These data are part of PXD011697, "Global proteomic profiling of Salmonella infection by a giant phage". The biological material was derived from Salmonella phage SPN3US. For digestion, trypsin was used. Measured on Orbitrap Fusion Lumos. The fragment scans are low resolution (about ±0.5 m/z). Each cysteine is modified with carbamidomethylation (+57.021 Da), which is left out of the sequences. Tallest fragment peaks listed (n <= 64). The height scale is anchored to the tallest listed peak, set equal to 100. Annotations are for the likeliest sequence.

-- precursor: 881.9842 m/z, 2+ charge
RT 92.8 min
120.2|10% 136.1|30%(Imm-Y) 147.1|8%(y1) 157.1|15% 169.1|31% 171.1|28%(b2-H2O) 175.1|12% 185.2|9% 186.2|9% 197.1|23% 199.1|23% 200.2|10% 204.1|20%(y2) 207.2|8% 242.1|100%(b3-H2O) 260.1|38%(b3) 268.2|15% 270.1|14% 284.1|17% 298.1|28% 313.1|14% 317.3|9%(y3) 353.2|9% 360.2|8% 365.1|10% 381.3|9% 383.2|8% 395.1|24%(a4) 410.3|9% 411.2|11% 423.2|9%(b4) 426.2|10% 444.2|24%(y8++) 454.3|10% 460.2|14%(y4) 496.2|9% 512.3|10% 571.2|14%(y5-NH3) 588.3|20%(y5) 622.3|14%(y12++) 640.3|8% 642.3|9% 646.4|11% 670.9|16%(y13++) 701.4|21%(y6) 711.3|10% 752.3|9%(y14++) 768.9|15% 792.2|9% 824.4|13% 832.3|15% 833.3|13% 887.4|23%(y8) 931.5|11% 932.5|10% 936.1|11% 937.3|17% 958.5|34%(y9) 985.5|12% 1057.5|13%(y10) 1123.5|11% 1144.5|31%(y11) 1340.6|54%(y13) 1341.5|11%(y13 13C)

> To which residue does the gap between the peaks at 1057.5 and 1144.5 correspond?
The residue mass of serine (S) is 87.0, which matches the gap of 87.0.

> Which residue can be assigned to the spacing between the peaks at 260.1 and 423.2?
Delta = 163.1; match: tyrosine (Y) (residue mass 163.1).

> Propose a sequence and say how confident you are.
STAYPVSVASVIQE(+14.02)LGK - 0.90